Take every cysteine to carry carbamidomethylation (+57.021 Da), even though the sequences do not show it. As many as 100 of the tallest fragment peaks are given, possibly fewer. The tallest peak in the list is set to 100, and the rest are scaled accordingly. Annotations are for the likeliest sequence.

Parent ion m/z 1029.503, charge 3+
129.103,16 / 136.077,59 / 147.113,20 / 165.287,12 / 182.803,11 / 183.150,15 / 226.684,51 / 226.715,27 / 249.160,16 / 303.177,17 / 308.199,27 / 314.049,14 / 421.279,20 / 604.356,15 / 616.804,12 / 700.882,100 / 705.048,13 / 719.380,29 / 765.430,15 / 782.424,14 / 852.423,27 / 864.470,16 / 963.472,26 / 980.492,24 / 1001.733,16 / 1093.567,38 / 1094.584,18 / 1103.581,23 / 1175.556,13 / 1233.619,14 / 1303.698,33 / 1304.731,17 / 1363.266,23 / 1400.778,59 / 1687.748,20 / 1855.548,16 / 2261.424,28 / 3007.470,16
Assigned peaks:
m/z 147.113: y1
m/z 852.423: y8
m/z 980.492: y9
m/z 1093.567: y10
m/z 1303.698: y12
m/z 1400.778: y13
m/z 700.882: y13++
m/z 782.424: y14++
m/z 604.356: b6
m/z 719.380: b7
m/z 1103.581: b11
m/z 616.804: b12++
m/z 129.103: y1-H2O
m/z 963.472: y9-NH3
m/z 1175.556: y21-H2O++
m/z 308.199: internal PPI
m/z 136.077: Imm-Y
Possible identities:
- KYLAGADPSTVEMCYPPIIQSGGNYNLK (90%)
Modifications: only the fixed ones; Elemental formula: C137H212N34O43S2; Theoretical neutral mass: 3085.4889 Da; Explained intensity: 57%; Backbone bonds with an ion: 11 of 27; From protein: FACT complex subunit SPT16 (SUPT16H, Q9Y5B9); Measured neutral mass: 3085.487 Da; Order taken from the database: K1-A6, P8-V11, M13-C14, P17-I18, S21-L27

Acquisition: Material from Homo sapiens was analysed. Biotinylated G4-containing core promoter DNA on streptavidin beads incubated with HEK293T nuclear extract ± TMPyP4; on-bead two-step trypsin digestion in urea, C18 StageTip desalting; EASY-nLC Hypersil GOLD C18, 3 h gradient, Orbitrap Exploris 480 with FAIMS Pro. The sample: strain: HEK293T; material: nuclear extract; extract: pull-down with biotinylated G4-containing core promoter DNA; treatment: TMPyP4; dose: 20 µM. For digestion, trypsin was used. Precursors were fragmented using HCD; instrument: Orbitrap Exploris 480.